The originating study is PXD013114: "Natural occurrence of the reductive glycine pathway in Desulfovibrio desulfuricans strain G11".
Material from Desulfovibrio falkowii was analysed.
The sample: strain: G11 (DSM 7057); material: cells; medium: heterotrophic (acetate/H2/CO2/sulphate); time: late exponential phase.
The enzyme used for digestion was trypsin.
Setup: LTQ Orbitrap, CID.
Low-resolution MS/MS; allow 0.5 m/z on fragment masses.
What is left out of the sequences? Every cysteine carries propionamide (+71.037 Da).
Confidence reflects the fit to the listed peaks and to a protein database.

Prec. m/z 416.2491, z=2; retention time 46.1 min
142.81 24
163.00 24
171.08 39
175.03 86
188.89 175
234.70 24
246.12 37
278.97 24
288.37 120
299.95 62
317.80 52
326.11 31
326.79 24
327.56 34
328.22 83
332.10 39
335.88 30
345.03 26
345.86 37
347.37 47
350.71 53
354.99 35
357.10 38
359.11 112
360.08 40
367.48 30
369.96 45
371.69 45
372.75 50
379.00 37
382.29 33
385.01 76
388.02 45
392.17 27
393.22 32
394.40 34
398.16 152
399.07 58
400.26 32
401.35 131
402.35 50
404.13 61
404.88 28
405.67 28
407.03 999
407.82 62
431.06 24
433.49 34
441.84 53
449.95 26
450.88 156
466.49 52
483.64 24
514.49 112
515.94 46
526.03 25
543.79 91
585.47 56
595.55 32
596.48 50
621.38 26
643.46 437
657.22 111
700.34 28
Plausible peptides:
1. MGNLKLR [fair, 75%]
Measured neutral mass: 830.484 Da
Assignments:
175.03 y1
188.89 b2
288.37 y2
398.16 y3-H2O or b4-H2O
407.03 prec-H2O^2+
643.46 y5
657.22 b6
700.34 y6